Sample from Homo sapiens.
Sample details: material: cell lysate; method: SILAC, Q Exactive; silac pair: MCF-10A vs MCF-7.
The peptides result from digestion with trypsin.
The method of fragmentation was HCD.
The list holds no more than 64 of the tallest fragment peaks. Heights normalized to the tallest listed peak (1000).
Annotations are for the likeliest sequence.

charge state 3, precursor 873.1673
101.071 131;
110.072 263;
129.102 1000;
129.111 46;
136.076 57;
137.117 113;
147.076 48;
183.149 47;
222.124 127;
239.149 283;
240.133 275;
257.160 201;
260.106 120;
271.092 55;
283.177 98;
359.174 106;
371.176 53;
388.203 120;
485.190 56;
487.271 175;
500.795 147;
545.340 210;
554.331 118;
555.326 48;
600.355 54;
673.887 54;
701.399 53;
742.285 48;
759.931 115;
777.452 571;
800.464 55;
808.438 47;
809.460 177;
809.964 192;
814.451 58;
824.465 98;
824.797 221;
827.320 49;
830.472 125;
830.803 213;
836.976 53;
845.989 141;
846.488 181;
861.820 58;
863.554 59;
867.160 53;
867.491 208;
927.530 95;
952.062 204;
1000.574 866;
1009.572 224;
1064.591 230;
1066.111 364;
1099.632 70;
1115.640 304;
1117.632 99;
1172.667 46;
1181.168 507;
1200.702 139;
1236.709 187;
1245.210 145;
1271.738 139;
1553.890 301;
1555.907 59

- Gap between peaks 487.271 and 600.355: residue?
  Observed difference: 113.084. Matching residue: leucine or isoleucine (L/I). Residue mass: 113.084.

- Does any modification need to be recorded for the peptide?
  None to report.

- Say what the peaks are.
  {"101.07": "Q immonium", "110.07": "H immonium", "129.10": "y_1-H2O", "239.15": "b_2-H2O", "240.13": "b_2-NH3", "257.16": "b_2", "260.11": "QM internal", "283.18": "PGK internal", "359.17": "QMV internal", "371.18": "b_3-NH3", "388.20": "b_3", "487.27": "b_4", "500.80": "y_8++", "545.34": "y_4", "554.33": "PGKATV internal", "600.36": "b_5", "673.89": "b_12++", "759.93": "b_14++", "777.45": "y_14++", "800.46": "b_15-H2O++", "809.46": "b_15++", "809.96": "b_15++ M+1", "814.45": "b_7", "830.47": "y_22+++", "830.80": "y_22+++ M+1", "836.98": "y_15-H2O++", "845.99": "y_15++", "846.49": "y_15++ M+1", "867.16": "prec-H2O+++", "867.49": "prec-NH3+++", "927.53": "b_8", "952.06": "y_17++", "1000.57": "y_8", "1009.57": "y_18++", "1064.59": "b_9", "1066.11": "y_19++", "1099.63": "y_9", "1115.64": "y_20++", "1172.67": "y_21-NH3++", "1181.17": "y_21++", "1200.70": "y_10", "1236.71": "y_22-NH3++", "1245.21": "y_22++", "1271.74": "y_11", "1553.89": "y_14"}

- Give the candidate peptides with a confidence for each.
    KQMVIDVLHPGKATVPKTEIREK	99%